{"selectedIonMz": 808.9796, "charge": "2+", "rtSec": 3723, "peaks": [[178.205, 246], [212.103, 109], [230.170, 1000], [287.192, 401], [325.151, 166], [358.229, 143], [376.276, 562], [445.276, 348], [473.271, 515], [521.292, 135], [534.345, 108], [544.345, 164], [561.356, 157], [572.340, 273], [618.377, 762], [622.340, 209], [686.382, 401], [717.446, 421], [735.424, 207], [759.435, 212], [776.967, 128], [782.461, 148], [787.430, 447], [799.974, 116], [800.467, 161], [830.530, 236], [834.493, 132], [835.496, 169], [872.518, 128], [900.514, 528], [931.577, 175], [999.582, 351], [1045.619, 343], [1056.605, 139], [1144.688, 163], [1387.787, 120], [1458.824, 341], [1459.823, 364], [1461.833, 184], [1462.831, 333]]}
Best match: [TMT6plex]-GWVNTLVGGQK[TMT6plex] (prob. 0.99)
Modified residues: a TMT 6/10/11-plex tag on the N-terminus and a TMT 6/10/11-plex tag on K11
Molecular formula: C68[13C]8H123N17[15N]2O19
Calculated monoisotopic mass: 1615.9452 Da
Mass error: -0.3 ppm
Bonds covered: 9 of 10
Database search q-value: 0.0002
Source protein: Insulin-degrading enzyme (Ide, Q9JHR7)
Peaks accounted for: intact tag (230.17) | b1 (287.19) | y1 (376.28) | a2 (445.28) | b2 (473.27) | a3 (544.35) | y3 (561.36) | b3 (572.34) | y4 (618.38) | b4 (686.38) | y5 (717.45) | a5 (759.44) | b5 (787.43) | precursor-H2O^2+ (799.97) | precursor-NH3^2+ (800.47) | y6 (830.53) | a6 (872.52) | b6 (900.51) | y7 (931.58) | b7 (999.58) | y8 (1045.62) | b8 (1056.61) | y9 (1144.69)

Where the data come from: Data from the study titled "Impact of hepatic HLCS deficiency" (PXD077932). The sample under study is from Mus musculus. Sample conditions: run type: fraction series; material: liver; genotype: Hlcs floxed; time: 24 h fasted; tmt mix: eGFP-injected control and iCre-injected Hlcs liver knockout; fraction: 12. Digest: trypsin. How were the spectra acquired? On Orbitrap Fusion Lumos, using HCD.